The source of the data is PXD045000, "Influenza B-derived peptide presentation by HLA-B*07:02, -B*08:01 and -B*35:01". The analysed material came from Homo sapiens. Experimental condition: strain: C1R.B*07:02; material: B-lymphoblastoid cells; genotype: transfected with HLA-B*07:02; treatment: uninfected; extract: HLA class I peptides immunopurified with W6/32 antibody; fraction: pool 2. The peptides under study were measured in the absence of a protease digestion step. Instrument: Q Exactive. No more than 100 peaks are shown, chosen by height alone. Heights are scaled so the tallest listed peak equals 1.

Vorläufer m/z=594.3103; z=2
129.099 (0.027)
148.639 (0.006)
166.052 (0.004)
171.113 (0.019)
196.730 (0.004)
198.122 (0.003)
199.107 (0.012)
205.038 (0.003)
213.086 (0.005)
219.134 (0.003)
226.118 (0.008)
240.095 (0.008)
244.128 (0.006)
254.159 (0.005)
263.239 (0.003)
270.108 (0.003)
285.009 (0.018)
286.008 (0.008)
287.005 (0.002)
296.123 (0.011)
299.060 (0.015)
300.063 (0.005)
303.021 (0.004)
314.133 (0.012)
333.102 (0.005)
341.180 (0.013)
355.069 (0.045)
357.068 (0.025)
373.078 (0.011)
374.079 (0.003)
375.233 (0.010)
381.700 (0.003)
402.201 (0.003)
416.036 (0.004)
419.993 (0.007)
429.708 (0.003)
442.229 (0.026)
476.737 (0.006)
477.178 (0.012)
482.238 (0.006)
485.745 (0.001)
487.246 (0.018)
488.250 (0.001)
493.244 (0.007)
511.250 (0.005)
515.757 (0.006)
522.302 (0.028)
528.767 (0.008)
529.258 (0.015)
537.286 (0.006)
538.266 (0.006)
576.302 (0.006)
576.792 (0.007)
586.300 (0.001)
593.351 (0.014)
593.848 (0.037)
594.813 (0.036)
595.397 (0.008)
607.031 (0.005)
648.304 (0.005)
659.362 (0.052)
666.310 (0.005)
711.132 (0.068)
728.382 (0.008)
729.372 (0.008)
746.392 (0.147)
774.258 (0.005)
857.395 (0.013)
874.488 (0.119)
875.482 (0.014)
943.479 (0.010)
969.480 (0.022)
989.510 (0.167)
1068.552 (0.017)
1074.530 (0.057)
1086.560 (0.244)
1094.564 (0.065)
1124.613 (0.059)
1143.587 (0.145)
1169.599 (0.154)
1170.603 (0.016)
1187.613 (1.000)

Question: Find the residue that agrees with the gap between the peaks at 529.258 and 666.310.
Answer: Taking the difference yields 137.052, in agreement with histidine (H), residue mass 137.059.

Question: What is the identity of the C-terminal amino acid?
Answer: L/I (leucine or isoleucine).

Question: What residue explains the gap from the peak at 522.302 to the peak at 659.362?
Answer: It works out to 137.060, which fits histidine (H) (residue mass 137.059).

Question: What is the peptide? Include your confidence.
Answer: TPDKSHFRSL
Certainty: 99%

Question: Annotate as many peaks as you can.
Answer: 1187.613 is precursor; 1086.560 is y9; 989.510 is y8; 746.392 is y6; 874.488 is y7; 659.362 is y5; 522.302 is y4; 442.229 is b4; 969.480 is b8; 171.113 is a2; 1068.552 is y9-H2O; 529.258 is b5; 341.180 is internal PDK; 199.107 is b2; 314.133 is b3; 296.123 is b3-H2O; 375.233 is y3; 729.372 is y6-NH3; 728.382 is y6-H2O; 528.767 is b9++; 476.737 is b8-NH3++; 511.250 is b5-H2O; 666.310 is b6; 648.304 is b6-H2O; 219.134 is y2

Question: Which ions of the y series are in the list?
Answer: y2, y3, y4, y5, y6, y7, y8 and y9.